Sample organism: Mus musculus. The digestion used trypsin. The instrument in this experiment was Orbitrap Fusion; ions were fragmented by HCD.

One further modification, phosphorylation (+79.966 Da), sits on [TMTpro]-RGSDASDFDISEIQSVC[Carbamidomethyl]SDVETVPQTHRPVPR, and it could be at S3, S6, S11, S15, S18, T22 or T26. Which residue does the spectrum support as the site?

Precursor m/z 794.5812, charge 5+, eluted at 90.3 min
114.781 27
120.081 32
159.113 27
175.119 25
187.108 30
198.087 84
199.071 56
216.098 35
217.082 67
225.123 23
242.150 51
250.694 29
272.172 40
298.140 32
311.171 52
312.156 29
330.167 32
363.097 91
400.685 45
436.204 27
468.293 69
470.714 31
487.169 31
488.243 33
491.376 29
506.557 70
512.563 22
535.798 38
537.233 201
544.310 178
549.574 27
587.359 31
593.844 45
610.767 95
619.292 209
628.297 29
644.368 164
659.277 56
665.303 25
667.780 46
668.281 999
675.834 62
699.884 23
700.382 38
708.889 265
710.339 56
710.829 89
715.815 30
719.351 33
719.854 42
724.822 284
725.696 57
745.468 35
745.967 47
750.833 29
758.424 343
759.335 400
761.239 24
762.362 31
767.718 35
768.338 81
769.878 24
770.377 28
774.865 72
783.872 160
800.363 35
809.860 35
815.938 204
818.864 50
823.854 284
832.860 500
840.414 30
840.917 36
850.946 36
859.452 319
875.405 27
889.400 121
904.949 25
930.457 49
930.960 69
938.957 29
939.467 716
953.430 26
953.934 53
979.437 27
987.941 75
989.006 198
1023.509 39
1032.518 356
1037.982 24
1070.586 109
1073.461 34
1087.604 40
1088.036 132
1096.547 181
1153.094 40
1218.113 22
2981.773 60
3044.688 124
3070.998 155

A fit to b4(2+) at 400.685, b5(2+) at 436.204 and b4 at 800.363 is obtained with S3 and not with S6. With the modification on S3 there is a fit to b7(2+) at 537.233, b9(2+) at 668.281 and b10(2+) at 724.822; with it on S11 there is not. There is a fit between b9(2+) at 668.281, b12(2+) at 832.860 and y18(2+) at 1032.518 and S3, and none between b9(2+) at 668.281, b12(2+) at 832.860 and y18(2+) at 1032.518 and S15. The peptide is [TMTpro]-RGS[Phospho]DASDFDISEIQSVC[Carbamidomethyl]SDVETVPQTHRPVPR; the site is S3.

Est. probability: 0.99
Identified fragments: F immonium at 120.08, int SV-CO at 159.11, y1 at 175.12, int SV at 187.11, int QS-H2O at 198.09, int SE-H2O at 199.07, int QS at 216.10, int SE at 217.08, int IQ at 242.15, y2 at 272.17, int ISE-H2O at 312.16, int ISE at 330.17, int C[Carbamidomethyl]SD at 363.10, b4(2+) at 400.69, b5(2+) at 436.20, y4 at 468.29, b6-H2O(2+) at 470.71, b7-H3PO4(2+) at 488.24, y9-NH3(2+) at 535.80, b7(2+) at 537.23, y9(2+) at 544.31, b3-H3PO4 at 587.36, y10(2+) at 593.84, b8(2+) at 610.77, b9-H3PO4(2+) at 619.29, y11(2+) at 644.37, b9-H2O(2+) at 659.28, b9(2+) at 668.28, b10-H3PO4(2+) at 675.83, y12-H2O(2+) at 699.88, y12-NH3(2+) at 700.38, y12(2+) at 708.89, b10-H2O(2+) at 715.82, b11-H3PO4(2+) at 719.35, b11-H3PO4(2+) iso1 at 719.85, b10(2+) at 724.82, y13(2+) at 758.42, b11-H2O(2+) at 759.34, b11(2+) at 768.34, b12-H3PO4(2+) at 783.87, b4 at 800.36, y14(2+) at 815.94, b12-H2O(2+) at 823.85, b12(2+) at 832.86, b13-H3PO4(2+) at 840.41, b13-H3PO4(2+) iso1 at 840.92, y15-NH3(2+) at 850.95, y15(2+) at 859.45, b13(2+) at 889.40, y16-H2O(2+) at 930.46, y16-NH3(2+) at 930.96, y16(2+) at 939.47, b14(2+) at 953.43, b14(2+) iso1 at 953.93, b15-H2O(2+) at 987.94, y17(2+) at 989.01, y18-H2O(2+) at 1023.51, y18(2+) at 1032.52, y9-NH3 at 1070.59, b7 at 1073.46, y9 at 1087.60, y19-NH3(2+) at 1088.04, y19(2+) at 1096.55, y20(2+) at 1153.09